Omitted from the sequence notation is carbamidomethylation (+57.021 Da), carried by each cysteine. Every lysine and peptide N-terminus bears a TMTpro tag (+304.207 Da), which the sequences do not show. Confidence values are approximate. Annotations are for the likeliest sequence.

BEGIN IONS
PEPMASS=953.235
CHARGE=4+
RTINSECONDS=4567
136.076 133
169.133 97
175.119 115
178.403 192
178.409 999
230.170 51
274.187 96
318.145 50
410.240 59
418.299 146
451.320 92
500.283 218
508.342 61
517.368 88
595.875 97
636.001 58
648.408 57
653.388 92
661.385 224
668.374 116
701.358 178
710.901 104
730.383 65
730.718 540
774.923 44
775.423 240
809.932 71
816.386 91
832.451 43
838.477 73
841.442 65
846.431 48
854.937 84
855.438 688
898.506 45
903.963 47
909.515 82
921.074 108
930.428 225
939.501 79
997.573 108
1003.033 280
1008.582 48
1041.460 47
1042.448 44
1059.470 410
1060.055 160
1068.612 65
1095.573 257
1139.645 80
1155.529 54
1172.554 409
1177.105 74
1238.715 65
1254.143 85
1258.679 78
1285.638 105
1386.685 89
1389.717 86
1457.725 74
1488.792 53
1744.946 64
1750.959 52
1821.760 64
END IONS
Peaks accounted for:
- y1 +R, 175.119
- y2 +V, 274.187
- y4 +PE, 500.283
- y6 +SN, 701.358
- y7 +D, 816.386
- y8 +N, 930.428
- y9 +E, 1059.470
- y10 +I, 1172.554
- y11 +L, 1285.638
- y12 +T, 1386.685
- y13 +A, 1457.725
- b1 +L, 418.299
- b3 +QD, 661.385
- b5++ +PK, 595.875
- b6++ +D, 653.388
- b7++ +D, 710.901
- b8++ +E, 775.423
- b9++ +C, 855.438
- b10++ +P, 903.963
- b12++ +VV, 1003.033
- b13++ +N, 1060.055
- b14++ +A, 1095.573
- b15++ +Y, 1177.105
- y9-H2O, 1041.460
- y9-NH3, 1042.448
- y10-NH3, 1155.529
- b17-H2O++, 1254.143
- int(PVVN), 410.240
- Imm-Y, 136.076
Sequence: LQDPKDDECPVVNAYATLIENDSNPEVR
Reliability: high, 99%
Formula: C151[13C]14H263N39[15N]4O57S
Calculated monoisotopic mass: 3808.9075 Da
Cleavages seen: 22 of 27
Species: Homo sapiens
Precursor neutral mass: 3808.911 Da

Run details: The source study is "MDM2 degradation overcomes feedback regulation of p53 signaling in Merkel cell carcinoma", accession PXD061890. The sample under study is from Homo sapiens. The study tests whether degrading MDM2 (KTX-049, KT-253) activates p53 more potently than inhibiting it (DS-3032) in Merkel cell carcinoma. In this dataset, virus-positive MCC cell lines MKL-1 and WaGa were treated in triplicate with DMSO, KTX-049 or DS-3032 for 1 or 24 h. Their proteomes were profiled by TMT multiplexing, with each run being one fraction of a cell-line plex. Digest: trypsin. Mass spectrometer: Orbitrap Fusion Lumos. Fragmentation method: HCD.